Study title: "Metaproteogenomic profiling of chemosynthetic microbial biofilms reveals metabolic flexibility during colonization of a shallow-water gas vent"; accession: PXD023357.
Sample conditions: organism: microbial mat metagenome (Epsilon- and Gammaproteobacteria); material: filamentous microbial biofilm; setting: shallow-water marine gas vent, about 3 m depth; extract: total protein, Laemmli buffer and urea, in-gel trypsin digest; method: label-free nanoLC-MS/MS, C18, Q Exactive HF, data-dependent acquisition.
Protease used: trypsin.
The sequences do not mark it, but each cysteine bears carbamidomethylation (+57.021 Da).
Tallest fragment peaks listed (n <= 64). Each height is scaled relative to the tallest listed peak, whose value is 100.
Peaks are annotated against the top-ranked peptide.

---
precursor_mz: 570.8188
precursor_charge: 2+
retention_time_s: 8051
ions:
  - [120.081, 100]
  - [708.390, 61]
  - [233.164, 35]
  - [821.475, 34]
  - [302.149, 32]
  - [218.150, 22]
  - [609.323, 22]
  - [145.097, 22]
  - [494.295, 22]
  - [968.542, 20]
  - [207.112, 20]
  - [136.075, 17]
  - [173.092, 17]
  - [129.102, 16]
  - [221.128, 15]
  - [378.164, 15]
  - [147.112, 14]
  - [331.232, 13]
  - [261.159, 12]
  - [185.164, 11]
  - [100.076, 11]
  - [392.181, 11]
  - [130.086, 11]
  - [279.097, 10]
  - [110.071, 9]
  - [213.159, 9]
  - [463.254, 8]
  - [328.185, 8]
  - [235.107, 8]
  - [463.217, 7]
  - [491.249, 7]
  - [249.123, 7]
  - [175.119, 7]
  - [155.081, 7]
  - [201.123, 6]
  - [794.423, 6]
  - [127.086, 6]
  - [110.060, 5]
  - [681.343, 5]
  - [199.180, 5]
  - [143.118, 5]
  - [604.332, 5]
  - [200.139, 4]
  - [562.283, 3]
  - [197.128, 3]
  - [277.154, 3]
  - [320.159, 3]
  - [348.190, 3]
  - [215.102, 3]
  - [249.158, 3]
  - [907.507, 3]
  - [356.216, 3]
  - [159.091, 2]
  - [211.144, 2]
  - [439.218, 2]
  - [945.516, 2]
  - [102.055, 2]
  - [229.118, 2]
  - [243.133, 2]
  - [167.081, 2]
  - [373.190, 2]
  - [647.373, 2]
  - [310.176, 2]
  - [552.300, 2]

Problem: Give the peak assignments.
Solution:
ion	m/z
y1 +K	147.112
y2 +A	218.150
y3 +L	331.232
y4 +Y	494.295
y5 +D	609.323
y6 +V	708.390
y7 +L	821.475
y8 +F	968.542
b2 +AT	173.092
b3 +F	320.159
y1-H2O	129.102
y1-NH3	130.086
y2-H2O	200.139
y2-NH3	201.123
b2-H2O	155.081
b3-H2O	302.149
a2	145.097
int. LV-CO	185.164
int. LV	213.159
int. VD	215.102
int. TF-CO	221.128
int. FL-CO	233.164
int. TF	249.123
int. YL-CO	249.158
int. FL	261.159
int. YL	277.154
int. DY	279.097
int. LVD	328.185
int. YLA	348.190
int. VDY	378.164
int. DYL	392.181
int. DYLA	463.217
int. LVDY	491.249
imm(F)	120.081
imm(Y)	136.075

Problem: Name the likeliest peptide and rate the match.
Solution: ATFLVDYLAK
Match probability: 99%

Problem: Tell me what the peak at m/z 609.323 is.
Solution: The peak at m/z 609.323 is y5: the last 5 residues (DYLAK), charge 1+.

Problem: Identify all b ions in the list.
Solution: b2 and b3.

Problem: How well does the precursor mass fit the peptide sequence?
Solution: The calculated m/z equals 570.8186; accordingly, the error equals +0.3 ppm.